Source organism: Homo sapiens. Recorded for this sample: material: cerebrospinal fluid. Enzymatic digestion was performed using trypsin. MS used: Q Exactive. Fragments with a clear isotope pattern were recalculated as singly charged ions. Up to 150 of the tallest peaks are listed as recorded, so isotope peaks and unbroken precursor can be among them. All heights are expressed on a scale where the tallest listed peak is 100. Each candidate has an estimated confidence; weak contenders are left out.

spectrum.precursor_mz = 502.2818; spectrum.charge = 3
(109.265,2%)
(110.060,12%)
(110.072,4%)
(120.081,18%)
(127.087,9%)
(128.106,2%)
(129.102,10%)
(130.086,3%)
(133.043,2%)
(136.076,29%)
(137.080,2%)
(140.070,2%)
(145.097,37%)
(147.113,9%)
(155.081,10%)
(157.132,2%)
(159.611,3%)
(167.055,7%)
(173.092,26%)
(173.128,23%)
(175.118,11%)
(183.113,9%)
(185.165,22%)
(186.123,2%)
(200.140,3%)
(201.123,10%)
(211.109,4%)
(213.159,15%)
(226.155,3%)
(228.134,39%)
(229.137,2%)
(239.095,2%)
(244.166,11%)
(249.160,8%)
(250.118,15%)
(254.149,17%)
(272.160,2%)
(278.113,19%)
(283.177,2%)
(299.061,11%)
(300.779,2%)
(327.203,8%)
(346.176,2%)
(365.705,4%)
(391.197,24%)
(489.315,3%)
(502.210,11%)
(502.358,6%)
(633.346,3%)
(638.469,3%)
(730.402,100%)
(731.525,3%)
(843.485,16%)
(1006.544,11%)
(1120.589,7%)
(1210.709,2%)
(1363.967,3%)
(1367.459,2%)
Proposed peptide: ATVLNYLPK(+57.02)C(+57.02)IR
P(correct): 0.75
Measured neutral mass: 1503.824 Da
Peaks accounted for: 730.402 [y5] | 228.134 [internal LN] | 145.097 [a2] | 136.076 [immonium Y] | 173.092 [b2] | 391.197 [internal LNY] | 173.128 [internal TV-CO] | 185.165 [internal VL-CO] | 278.113 [internal NY] | 254.149 [b3-H2O] | 843.485 [y6] | 213.159 [internal VL] | 250.118 [internal NY-CO] | 244.166 [a3] | 175.118 [y1] | 1006.544 [y7] | 155.081 [b2-H2O] | 201.123 [internal TV] | 183.113 [internal TV-H2O] | 327.203 [internal VLN] | 1120.589 [y8] | 365.705 [y5 2+] | 633.346 [y4] | 200.140 [internal LN-CO] | 283.177 [internal PK(+57.02)] | 229.137 [internal LN M+1] | 272.160 [b3] | 137.080 [immonium Y M+1] | 133.043 [immonium C(cam)]